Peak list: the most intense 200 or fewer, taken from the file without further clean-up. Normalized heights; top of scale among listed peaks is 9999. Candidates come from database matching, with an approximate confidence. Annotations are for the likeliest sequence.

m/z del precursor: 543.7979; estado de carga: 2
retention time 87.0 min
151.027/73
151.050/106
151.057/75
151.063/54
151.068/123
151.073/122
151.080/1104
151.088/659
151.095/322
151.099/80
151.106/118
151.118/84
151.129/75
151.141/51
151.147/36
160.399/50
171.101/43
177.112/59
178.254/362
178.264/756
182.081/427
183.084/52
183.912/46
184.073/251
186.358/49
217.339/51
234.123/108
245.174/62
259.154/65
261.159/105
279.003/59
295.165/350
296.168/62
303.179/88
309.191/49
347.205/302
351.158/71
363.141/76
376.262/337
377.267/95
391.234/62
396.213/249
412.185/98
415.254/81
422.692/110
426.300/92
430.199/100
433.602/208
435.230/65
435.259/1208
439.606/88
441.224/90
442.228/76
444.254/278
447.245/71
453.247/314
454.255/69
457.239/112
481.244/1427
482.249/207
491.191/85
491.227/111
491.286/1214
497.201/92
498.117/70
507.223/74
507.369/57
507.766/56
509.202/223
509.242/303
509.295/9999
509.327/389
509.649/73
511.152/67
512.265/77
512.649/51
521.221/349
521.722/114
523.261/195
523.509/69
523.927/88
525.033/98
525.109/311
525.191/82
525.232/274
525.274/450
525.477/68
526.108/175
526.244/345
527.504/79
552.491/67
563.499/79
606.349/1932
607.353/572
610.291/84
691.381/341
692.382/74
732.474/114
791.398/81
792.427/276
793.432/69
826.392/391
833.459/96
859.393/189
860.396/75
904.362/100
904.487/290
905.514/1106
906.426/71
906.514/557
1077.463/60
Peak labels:
- y(1) +Y, 182.081
- y(2) +L, 295.165
- y(3) +T, 396.213
- y(4) +I, 509.295
- y(5) +P, 606.349
- b(2) +FI, 261.159
- b(4) +GY, 481.244
- b(6) +PI, 691.381
- b(7) +T, 792.427
- b(8) +L, 905.514
- y(4)-H2O, 491.286
- a(4), 453.247
- y(1) iso1, 183.084
- y(2) iso1, 296.168
- a(4) iso1, 454.255
- b(4) iso1, 482.249
- y(5) iso1, 607.353
- b(6) iso1, 692.382
- b(7) iso1, 793.432
- b(8) iso1, 906.514
Peptide call: FIGYPITLY (confidence 75%) / FLGYPITLY (confidence 25%)
The I/L forms fit the peaks equally well.
Observed mass: 1085.581 Da

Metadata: Sample origin: Homo sapiens. Recorded for this sample: material: brain tumor tissue; clinical group: medulloblastoma; extract: HLA class I immunoprecipitation (W6/32). The peptides were not produced by a protease digestion step. These are CID spectra acquired on Orbitrap Fusion Lumos.